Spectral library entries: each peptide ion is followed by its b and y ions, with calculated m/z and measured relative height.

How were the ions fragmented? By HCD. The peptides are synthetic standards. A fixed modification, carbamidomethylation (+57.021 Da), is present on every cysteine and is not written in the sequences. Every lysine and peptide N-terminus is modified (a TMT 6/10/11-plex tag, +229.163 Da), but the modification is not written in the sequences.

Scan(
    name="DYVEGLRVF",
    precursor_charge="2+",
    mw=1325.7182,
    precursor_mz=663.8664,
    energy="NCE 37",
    mz=[982.536, 906.477, 819.472, 793.393, 736.371, 720.404, 607.329, 591.361, 581.327, 534.340, 531.793, 508.260, 345.197, 265.155],
    intensity=[999, 350, 210, 849, 679, 190, 490, 619, 100, 30, 829, 380, 440, 90],
    ion=["y8", "b6", "y7", "b5", "b4", "y6", "b3", "y5", "b8++", "y4", "b7++", "b2", "b1", "y2"]
)

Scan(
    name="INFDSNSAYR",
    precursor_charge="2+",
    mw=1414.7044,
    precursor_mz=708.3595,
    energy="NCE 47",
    mz=[1073.465, 1007.500, 959.422, 920.468, 812.353, 806.425, 719.393, 697.326, 610.294, 604.366, 496.251, 457.297, 409.219, 343.254, 338.182, 175.119],
    intensity=[40, 50, 30, 130, 40, 240, 719, 549, 60, 240, 120, 629, 100, 440, 140, 999],
    ion=["y9", "b7", "y8", "b6", "y7", "b5", "b4", "y6", "y5", "b3", "y4", "b2", "y3", "b1", "y2", "y1"]
)

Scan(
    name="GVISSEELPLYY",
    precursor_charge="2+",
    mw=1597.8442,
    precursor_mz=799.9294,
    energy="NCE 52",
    mz=[1044.578, 931.493, 802.451, 673.408, 586.376, 499.344, 386.260, 345.145, 287.192, 182.081],
    intensity=[10, 330, 539, 370, 480, 609, 999, 50, 490, 60],
    ion=["b8", "b7", "b6", "b5", "b4", "b3", "b2", "y2", "b1", "y1"]
)

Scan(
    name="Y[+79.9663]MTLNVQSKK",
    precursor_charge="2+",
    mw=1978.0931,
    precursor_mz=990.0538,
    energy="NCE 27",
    mz=[1375.867, 1274.820, 1161.736, 1159.542, 1047.693, 1031.483, 948.624, 932.415, 820.566, 818.372, 802.420, 753.958, 733.534, 705.288, 688.437, 604.240, 473.200, 376.276],
    intensity=[140, 90, 390, 230, 380, 500, 849, 450, 659, 529, 380, 300, 270, 250, 150, 410, 480, 999],
    ion=["y8", "y7", "y6", "b7", "y5", "b6", "y4", "b5", "y3", "b4", "b9++", "y9++", "y2", "b3", "y8++", "b2", "b1", "y1"]
)

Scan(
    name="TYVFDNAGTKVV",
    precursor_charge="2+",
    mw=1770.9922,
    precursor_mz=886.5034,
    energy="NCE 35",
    mz=[1441.789, 1278.725, 1198.594, 1179.657, 1097.547, 1040.525, 1032.589, 969.488, 917.562, 855.445, 827.964, 803.519, 778.430, 740.418, 732.482, 675.460, 593.350, 574.413, 494.281, 331.218],
    intensity=[160, 170, 110, 440, 80, 230, 240, 250, 669, 939, 400, 250, 799, 240, 440, 170, 779, 310, 999, 769],
    ion=["y11", "y10", "b9", "y9", "b8", "b7", "y8", "b6", "y7", "b5", "b11++", "y6", "b10++", "b4", "y5", "y4", "b3", "y3", "b2", "b1"]
)

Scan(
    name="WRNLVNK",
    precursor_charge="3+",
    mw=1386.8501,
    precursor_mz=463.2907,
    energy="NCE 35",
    mz=[1012.589, 898.546, 816.514, 799.478, 702.471, 686.394, 589.387, 572.351, 506.798, 490.319, 486.811, 449.777, 416.250, 400.242, 376.276, 343.700, 295.197, 286.679],
    intensity=[60, 50, 100, 60, 110, 40, 380, 60, 140, 999, 50, 120, 70, 70, 420, 170, 60, 200],
    ion=["b6", "b5", "y5", "b4", "y4", "b3", "y3", "b2", "b6++", "y2", "y6++", "b5++", "b1", "b4++", "y1", "b3++", "y3++", "b2++"]
)

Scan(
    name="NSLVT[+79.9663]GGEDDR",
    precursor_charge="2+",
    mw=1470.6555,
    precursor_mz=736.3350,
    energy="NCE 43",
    mz=[648.258, 643.398, 591.237, 544.329, 534.215, 431.245, 405.173, 344.213, 290.146, 175.119],
    intensity=[130, 120, 30, 400, 20, 500, 110, 300, 999, 889],
    ion=["y6", "b4", "y5", "b3", "y4", "b2", "y3", "b1", "y2", "y1"]
)

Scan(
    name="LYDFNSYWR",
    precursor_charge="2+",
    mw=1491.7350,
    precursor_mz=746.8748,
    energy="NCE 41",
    mz=[1150.495, 1132.551, 987.432, 969.488, 882.456, 872.405, 768.413, 725.337, 621.345, 611.294, 524.262, 506.318, 361.198, 343.254, 175.119],
    intensity=[180, 50, 100, 250, 350, 679, 340, 80, 999, 120, 100, 190, 130, 639, 679],
    ion=["y8", "b7", "y7", "b6", "b5", "y6", "b4", "y5", "b3", "y4", "y3", "b2", "y2", "b1", "y1"]
)

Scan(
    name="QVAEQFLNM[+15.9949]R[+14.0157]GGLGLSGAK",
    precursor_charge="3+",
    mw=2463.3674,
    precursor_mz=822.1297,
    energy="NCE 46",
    mz=[1159.631, 1045.588, 988.599, 932.504, 931.577, 904.506, 874.556, 785.435, 761.472, 704.450, 657.377, 591.366, 579.861, 528.334, 504.334, 457.297, 447.313, 376.276, 358.229, 120.081],
    intensity=[40, 90, 110, 200, 50, 100, 30, 480, 120, 60, 410, 300, 50, 350, 260, 490, 100, 340, 999, 260],
    ion=["b8", "b7", "y9", "b6", "y8", "y15++", "y7", "b5", "y6", "y5", "b4", "y4", "y10++", "b3", "y3", "b2", "y2", "y1", "b1", "imm(F)"]
)

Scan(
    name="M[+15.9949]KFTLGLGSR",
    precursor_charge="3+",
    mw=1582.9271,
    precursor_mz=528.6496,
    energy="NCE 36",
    mz=[850.478, 705.415, 703.410, 661.899, 633.388, 604.372, 602.362, 576.846, 548.335, 491.793, 489.278, 441.270, 432.257, 377.206, 367.735, 319.172, 262.151, 175.119],
    intensity=[344, 213, 311, 295, 197, 999, 655, 475, 115, 164, 442, 98, 82, 65, 82, 131, 33, 852],
    ion=["y8", "b9++", "y7", "b8++", "b7++", "y9++", "y6", "b6++", "b5++", "b4++", "y5", "b3++", "y4", "b1", "b2++", "y3", "y2", "y1"]
)

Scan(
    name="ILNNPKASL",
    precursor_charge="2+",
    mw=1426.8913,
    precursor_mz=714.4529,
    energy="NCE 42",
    mz=[1085.652, 972.568, 858.525, 781.477, 744.482, 684.424, 648.906, 647.429, 605.390, 570.381, 569.871, 456.338, 343.254, 219.134],
    intensity=[140, 140, 150, 60, 769, 529, 60, 80, 110, 559, 250, 440, 999, 10],
    ion=["y8", "y7", "y6", "b5", "y5", "b4", "b8++", "y4", "b7++", "b3", "b6++", "b2", "b1", "y2"]
)

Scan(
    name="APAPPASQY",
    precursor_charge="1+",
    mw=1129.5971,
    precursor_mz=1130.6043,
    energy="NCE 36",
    mz=[949.530, 830.404, 821.472, 734.440, 662.314, 566.350, 565.262, 469.297, 398.260, 397.172, 310.140, 301.207],
    intensity=[10, 20, 30, 40, 999, 40, 200, 470, 210, 30, 20, 450],
    ion=["b8", "y8", "b7", "b6", "y6", "b4", "y5", "b3", "b2", "y3", "y2", "b1"]
)

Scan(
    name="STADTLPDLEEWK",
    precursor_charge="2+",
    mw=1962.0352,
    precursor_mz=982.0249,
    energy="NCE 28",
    mz=[1646.848, 1587.774, 1545.800, 1474.763, 1401.695, 1359.736, 1272.652, 1258.688, 1145.604, 1143.609, 1048.551, 1030.525, 933.524, 915.498, 820.440, 818.446, 705.362, 691.398, 604.314, 562.355, 489.287, 418.250, 376.276, 317.202],
    intensity=[30, 30, 30, 60, 110, 360, 90, 90, 789, 50, 30, 380, 460, 30, 110, 899, 370, 230, 999, 430, 160, 150, 370, 180],
    ion=["y12", "b12", "y11", "y10", "b11", "y9", "b10", "y8", "y7", "b9", "y6", "b8", "y5", "b7", "y4", "b6", "b5", "y3", "b4", "y2", "b3", "b2", "y1", "b1"]
)